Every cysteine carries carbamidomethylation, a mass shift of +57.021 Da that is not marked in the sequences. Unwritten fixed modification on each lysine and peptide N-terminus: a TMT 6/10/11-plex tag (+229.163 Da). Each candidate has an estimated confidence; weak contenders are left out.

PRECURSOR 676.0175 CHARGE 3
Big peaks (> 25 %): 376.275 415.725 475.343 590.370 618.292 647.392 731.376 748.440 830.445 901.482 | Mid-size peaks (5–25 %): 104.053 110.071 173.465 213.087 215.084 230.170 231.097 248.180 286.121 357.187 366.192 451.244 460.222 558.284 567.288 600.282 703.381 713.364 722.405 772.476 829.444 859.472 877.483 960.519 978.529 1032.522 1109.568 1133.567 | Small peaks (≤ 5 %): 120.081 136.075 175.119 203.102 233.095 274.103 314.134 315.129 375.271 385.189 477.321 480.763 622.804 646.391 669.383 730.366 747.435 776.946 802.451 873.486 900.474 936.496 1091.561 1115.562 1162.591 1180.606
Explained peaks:
* 376.275 = y(1) +K
* 475.343 = y(2) +V
* 590.370 = y(3) +D
* 647.392 = y(4) +G
* 748.440 = y(5) +T
* 877.483 = y(6) +E
* 978.529 = y(7) +T
* 460.222 = b(2) +DD
* 618.292 = b(4) +GT
* 731.376 = b(5) +I
* 830.445 = b(6) +V
* 901.482 = b(7) +A
* 859.472 = y(6)-H2O
* 960.519 = y(7)-H2O
* 480.763 = y(7)-H2O++
* 600.282 = b(4)-H2O
* 713.364 = b(5)-H2O
* 703.381 = a(5)
* 802.451 = a(6)
* 873.486 = a(7)
* 203.102 = internal TE-CO
* 213.087 = internal TE-H2O
* 231.097 = internal TE
* 274.103 = internal DGT
* 104.053 = M immonium
* 230.170 = whole tag
Putative peptide: DDGTIVAM(ox)TETGDVK
Estimated confidence: firm, 99%
Close rivals: none
Elemental formula: C79[13C]8H146N18[15N]2O32S
Theoretical neutral mass: 2025.0342 Da
Intensity explained: 73%
Bond coverage: 12 of 14
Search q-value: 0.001
Source protein: Putative woronin body protein (CTHT_0014000, G0S1L2)
Protein positions: 463-477
Neutral mass: 2025.031 Da
Stretches of unproven order: D1-D2, G3-T4

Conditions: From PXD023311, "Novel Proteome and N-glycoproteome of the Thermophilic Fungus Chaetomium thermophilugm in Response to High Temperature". The biological source of the sample is Thermochaetoides thermophila. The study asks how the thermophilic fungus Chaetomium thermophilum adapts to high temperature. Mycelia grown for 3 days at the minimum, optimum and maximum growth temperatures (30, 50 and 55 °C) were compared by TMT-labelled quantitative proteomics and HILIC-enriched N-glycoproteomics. Conditions of this sample: strain: CGMCC 3.17990; material: mycelium; medium: CCM medium; time: 3 days growth; temperature: 30, 50 and 55 °C mixed in one TMT set; fraction: 4. The enzyme used for digestion was trypsin. Precursors were fragmented using HCD; instrument: Q Exactive Plus.